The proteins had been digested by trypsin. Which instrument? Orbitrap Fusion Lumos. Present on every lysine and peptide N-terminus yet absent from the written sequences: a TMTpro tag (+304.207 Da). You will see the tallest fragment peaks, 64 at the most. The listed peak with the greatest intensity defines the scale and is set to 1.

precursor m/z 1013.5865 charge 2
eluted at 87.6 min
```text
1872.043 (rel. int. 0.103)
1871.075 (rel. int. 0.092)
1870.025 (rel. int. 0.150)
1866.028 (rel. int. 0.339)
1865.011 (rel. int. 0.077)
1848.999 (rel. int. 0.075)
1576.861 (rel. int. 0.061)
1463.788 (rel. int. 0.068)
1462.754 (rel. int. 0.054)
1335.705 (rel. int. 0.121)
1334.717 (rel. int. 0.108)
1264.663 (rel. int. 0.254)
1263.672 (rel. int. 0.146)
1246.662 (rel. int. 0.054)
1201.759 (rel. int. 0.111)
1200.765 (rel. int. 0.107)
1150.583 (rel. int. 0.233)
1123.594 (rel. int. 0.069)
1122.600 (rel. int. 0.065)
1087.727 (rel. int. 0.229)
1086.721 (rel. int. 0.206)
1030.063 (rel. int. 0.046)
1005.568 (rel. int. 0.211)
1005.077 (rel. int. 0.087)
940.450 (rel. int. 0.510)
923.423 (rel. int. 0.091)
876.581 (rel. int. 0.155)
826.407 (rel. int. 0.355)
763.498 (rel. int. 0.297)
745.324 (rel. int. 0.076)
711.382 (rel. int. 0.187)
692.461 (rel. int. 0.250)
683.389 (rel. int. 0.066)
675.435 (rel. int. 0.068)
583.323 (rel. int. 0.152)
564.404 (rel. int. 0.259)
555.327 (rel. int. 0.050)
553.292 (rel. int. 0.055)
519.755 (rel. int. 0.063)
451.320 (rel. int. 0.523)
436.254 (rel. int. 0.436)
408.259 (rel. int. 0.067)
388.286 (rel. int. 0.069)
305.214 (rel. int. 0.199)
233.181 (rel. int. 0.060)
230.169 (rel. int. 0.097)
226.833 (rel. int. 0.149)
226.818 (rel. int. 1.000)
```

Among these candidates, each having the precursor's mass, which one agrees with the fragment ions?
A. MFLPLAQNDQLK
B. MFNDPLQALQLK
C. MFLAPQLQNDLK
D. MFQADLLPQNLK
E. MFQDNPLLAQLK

E, namely MFQDNPLLAQLK. Matched b and y ions stand at 7 for A, 9 for B, 5 for C, 7 for D and 16 for E.

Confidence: 99%
Peaks accounted for: 305.214: intact tag, 408.259: a1, 436.254: b1, 451.320: y1, 555.327: a2, 564.404: y2, 583.323: b2, 675.435: y3-NH3, 683.389: a3, 692.461: y3, 711.382: b3, 763.498: y4, 826.407: b4, 876.581: y5, 923.423: b5-NH3, 940.450: b5, 1005.077: p-NH3²⁺, 1086.721: y7, 1087.727: y7+i, 1122.600: a7, 1123.594: a7+i, 1150.583: b7, 1200.765: y8, 1201.759: y8+i, 1263.672: b8, 1334.717: b9, 1462.754: b10